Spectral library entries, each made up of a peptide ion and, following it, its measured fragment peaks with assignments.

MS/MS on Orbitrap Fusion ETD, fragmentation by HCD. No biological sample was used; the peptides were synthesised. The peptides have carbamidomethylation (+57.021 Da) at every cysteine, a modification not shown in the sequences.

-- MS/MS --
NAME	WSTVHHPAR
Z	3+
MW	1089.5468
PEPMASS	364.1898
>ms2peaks
110.071 100 imm(H)
343.208 93 y3
159.091 59 imm(W)
480.267 57 y4
170.060 54
175.119 42 y1
309.167 38 y5++
358.514 27 precursor-NH3+++
132.081 26
172.108 22 y3++
617.329 22 y5
240.637 21 y4++
452.741 21 y8++
129.102 19
566.270 18
352.169 18
130.065 14
594.271 8
326.182 8 y3-NH3
269.858 8
246.155 8 y2
136.076 8
178.216 7
716.393 5 y6
312.511 5
434.731 5
409.223 5 y7++
275.125 4 internal-HH
110.063 4
618.344 4
173.128 4
398.248 4
258.096 4
425.215 4 internal-STVH
169.098 4 internal-PA
311.027 4
237.133 4 internal-VH
262.887 4
157.077 3
120.081 3
129.066 3
Estimated confidence: 99%